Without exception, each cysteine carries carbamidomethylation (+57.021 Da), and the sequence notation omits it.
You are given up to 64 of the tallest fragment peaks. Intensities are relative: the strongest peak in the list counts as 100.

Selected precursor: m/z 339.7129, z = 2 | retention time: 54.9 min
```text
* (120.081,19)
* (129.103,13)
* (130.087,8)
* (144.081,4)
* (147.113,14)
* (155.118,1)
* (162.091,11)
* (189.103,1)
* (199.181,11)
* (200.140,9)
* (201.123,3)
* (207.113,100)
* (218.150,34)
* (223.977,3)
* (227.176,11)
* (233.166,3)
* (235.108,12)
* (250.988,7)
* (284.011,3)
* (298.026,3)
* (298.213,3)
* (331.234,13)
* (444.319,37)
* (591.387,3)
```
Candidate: SFLLAK - almost certain
Mods: none
Theoretical neutral mass: 677.4112 Da
Precursor mass error: +0.1 ppm
Share of listed intensity explained: 89%
Observed mass: 677.411 Da
Order not shown by the fragments: none
Marked peaks: imm. F 120.08 | y1-18 129.10 | y1-17 130.09 | y1 147.11 | internal LL-28 199.18 | y2-18 200.14 | y2-17 201.12 | a2 207.11 | y2 218.15 | internal LL 227.18 | b2 235.11 | internal LLA 298.21 | y3 331.23 | y4 444.32 | y5 591.39

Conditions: Species sampled: Homo sapiens. The fragmentation method was HCD.